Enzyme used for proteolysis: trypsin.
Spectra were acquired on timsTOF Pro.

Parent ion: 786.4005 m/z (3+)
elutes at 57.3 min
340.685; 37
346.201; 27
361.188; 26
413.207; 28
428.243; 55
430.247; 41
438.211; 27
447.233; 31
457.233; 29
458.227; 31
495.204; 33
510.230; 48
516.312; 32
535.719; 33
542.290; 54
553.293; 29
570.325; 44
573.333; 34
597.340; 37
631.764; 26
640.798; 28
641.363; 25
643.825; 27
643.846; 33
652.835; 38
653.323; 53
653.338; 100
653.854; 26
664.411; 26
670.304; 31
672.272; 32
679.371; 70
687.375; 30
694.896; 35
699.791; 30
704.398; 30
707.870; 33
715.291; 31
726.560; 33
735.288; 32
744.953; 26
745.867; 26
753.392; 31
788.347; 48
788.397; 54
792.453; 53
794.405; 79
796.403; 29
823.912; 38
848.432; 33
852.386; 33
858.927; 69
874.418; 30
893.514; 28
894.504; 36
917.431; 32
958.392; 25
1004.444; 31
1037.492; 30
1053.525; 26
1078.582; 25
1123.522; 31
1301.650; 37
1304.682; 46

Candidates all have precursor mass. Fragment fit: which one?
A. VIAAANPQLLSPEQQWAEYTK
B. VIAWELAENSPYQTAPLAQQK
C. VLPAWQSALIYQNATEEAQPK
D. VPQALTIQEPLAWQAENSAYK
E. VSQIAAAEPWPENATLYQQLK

The answer is E, VSQIAAAEPWPENATLYQQLK. Matched b and y ions stand at 0 for A, 0 for B, 1 for C, 0 for D and 13 for E.

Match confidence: high, 99%
Labelled peaks:
428.243: b4
510.230: internal EPWP
516.312: y4
553.293: b6-NH3
570.325: b6
641.363: b7
643.846: y11-H2O²⁺
652.835: y11²⁺
679.371: y5
745.867: y12²⁺
753.392: b8-NH3
792.453: y6
794.405: y13²⁺
858.927: y14²⁺
893.514: y7
1053.525: b10
1078.582: y9
1304.682: y11